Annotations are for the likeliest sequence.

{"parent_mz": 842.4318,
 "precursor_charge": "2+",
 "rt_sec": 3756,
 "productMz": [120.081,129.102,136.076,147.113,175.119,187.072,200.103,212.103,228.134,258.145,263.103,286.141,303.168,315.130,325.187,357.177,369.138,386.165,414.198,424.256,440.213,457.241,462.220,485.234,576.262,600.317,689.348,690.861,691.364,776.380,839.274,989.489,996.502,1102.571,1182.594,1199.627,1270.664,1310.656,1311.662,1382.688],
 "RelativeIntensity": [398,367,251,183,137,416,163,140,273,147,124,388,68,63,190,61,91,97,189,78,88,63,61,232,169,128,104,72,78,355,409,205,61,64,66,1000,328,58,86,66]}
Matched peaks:
m/z 147.113: y1 +K
m/z 462.220: y4 +EEG
m/z 576.262: y5 +N
m/z 689.348: y6 +L
m/z 776.380: y7 +S
m/z 989.489: y9 +NV
m/z 1102.571: y10 +L
m/z 1199.627: y11 +P
m/z 600.317: y11^2
m/z 1270.664: y12 +A
m/z 187.072: b2 +DA
m/z 286.141: b3 +V
m/z 414.198: b4 +Q
m/z 485.234: b5 +A
m/z 129.102: y1-H2O
m/z 1182.594: y11-NH3
m/z 690.861: y13-H2O^2
m/z 258.145: a3
m/z 457.241: a5
m/z 200.103: internal QA
m/z 228.134: internal VQ
m/z 325.187: internal PLN
m/z 357.177: internal LNE
m/z 424.256: internal PLNV
m/z 691.364: y13-H2O^2 iso1
Shortlist:
1. DAVQAPLNVSLNEEGK - 0.99
Mods: none | Molecular formula: C71H118N20O27 | Error: +0.9 ppm | Matched intensity: 72% | Cleavages seen: 11 of 15 | Source protein: Nucleoprotein TPR (Tpr, F6ZDS4) | Position in protein: 1250-1265 | Observed mass: 1682.849 Da

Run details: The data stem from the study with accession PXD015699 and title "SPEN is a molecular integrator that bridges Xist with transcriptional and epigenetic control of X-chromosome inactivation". Taxon: Mus musculus. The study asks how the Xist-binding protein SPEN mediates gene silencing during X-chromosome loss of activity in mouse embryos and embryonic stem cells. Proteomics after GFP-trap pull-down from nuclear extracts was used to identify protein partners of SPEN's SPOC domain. Protein digestion was performed with trypsin. Spectra were acquired by HCD fragmentation; the instrument was Q Exactive HF-X.